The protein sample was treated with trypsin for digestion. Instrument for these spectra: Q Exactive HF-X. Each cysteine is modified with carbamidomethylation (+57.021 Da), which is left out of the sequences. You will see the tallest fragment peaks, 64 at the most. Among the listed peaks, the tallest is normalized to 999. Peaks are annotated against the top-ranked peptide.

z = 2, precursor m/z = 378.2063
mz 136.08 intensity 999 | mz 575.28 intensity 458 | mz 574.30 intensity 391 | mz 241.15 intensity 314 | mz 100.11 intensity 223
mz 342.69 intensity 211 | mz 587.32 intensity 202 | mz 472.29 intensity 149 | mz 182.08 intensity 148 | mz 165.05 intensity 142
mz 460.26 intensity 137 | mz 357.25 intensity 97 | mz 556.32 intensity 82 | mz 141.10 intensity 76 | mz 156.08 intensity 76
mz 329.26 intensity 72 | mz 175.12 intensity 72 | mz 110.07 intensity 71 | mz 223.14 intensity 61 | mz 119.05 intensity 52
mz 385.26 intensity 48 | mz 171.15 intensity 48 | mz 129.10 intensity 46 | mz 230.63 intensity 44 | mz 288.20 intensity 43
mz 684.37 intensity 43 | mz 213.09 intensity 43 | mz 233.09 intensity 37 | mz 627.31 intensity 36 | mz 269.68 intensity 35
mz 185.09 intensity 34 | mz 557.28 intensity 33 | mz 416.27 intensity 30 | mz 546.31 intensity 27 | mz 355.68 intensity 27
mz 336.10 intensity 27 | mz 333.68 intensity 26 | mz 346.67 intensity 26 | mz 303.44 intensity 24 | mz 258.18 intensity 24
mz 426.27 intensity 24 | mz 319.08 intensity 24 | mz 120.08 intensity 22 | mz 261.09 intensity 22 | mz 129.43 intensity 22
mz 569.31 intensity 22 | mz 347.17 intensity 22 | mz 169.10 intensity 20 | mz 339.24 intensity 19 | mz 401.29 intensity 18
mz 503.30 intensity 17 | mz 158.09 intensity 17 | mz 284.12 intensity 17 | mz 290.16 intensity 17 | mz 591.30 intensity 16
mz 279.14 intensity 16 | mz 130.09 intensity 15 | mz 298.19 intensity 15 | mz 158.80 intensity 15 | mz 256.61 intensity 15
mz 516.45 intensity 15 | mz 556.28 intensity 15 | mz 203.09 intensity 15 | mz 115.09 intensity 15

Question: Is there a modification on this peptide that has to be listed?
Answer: No, there is none to report.

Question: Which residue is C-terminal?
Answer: Arginine, i.e. R.

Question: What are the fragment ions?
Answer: 175.12 y1 | 288.20 y2 | 385.26 y3 | 472.29 y4 | 587.32 y5 | 684.37 y6 | 342.69 y6 2+ | 169.10 b2 | 284.12 b3 | 158.09 y1-NH3 | 569.31 y5-H2O | 333.68 y6-H2O 2+ | 141.10 a2

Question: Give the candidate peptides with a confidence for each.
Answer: APDSPLR
Probability: 0.99

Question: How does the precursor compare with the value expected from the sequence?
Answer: Theoretical m/z = 378.2060, thus error = +0.9 ppm.

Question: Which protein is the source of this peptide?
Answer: Maltokinase (mak, O07177, Mycobacterium tuberculosis), residues 353 to 359.

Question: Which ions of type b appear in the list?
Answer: b2 and b3.

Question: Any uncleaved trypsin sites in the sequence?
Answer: No site was missed.